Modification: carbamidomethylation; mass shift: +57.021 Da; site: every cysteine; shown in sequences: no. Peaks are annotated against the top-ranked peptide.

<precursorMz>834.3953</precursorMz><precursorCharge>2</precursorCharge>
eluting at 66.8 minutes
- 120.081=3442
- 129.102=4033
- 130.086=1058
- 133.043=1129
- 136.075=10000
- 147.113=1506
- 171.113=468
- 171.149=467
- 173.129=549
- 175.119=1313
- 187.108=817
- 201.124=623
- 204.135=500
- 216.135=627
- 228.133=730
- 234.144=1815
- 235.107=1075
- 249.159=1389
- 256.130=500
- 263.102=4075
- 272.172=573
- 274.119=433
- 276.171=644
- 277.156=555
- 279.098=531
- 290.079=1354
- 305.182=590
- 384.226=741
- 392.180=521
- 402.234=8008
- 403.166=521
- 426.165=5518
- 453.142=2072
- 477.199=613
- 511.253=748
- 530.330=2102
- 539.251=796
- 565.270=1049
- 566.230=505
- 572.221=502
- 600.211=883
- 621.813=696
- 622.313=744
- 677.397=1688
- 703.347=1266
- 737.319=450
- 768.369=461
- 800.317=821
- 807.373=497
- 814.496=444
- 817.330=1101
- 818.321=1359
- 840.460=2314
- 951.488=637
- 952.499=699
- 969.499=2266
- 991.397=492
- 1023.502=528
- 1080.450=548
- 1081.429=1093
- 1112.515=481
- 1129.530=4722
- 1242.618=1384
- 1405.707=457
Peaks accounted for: 147.113: y1+ +K; 234.144: y2+ +S; 305.182: y3+ +A; 402.234: y4+ +P; 530.330: y5+ +K; 677.397: y6+ +F; 840.460: y7+ +Y; 969.499: y8+ +E; 1129.530: y9+ +C; 565.270: y9++; 1242.618: y10+ +L; 621.813: y10++; 703.347: y11++ +Y; 263.102: b2+ +FD; 426.165: b3+ +Y; 539.251: b4+ +L; 129.102: y1-H2O+; 130.086: y1-NH3+; 216.135: y2-H2O+; 384.226: y4-H2O+; 951.488: y8-H2O+; 1112.515: y9-NH3+; 235.107: a2+; 511.253: a4+; 249.159: YL-CO internal; 256.130: PAS internal; 274.119: LC internal; 276.171: FK internal; 277.156: YL internal; 279.098: DY internal; 290.079: CE internal; 392.180: DYL internal; 403.166: LCE internal; 453.142: CEY internal; 566.230: YLCE internal; 600.211: CEYF internal; 120.081: imm. F; 133.043: imm. C(cam); 136.075: imm. Y; 622.313: y10++ isotope; 952.499: y8-H2O+ isotope
Sequence: FDYLCEYFKPASK (confidence 99%)
Modified residues: only the fixed ones; Formula: C79H110N16O22S; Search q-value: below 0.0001; From protein: Obg-like ATPase 1 (A0A7M7LS78); Order taken from the database: F1-D2

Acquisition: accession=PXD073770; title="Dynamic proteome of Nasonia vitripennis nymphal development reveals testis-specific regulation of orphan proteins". The material is from Nasonia vitripennis. Tissues crushed in liquid nitrogen, lysed in PBS with 0.1% SDS and protease inhibitors; 15 µg short-run SDS-PAGE, single band in-gel reduced, alkylated, trypsin-digested; label-free nanoLC-MS/MS on Q Exactive HF. Enzyme used for proteolysis: trypsin. Acquired on Q Exactive HF.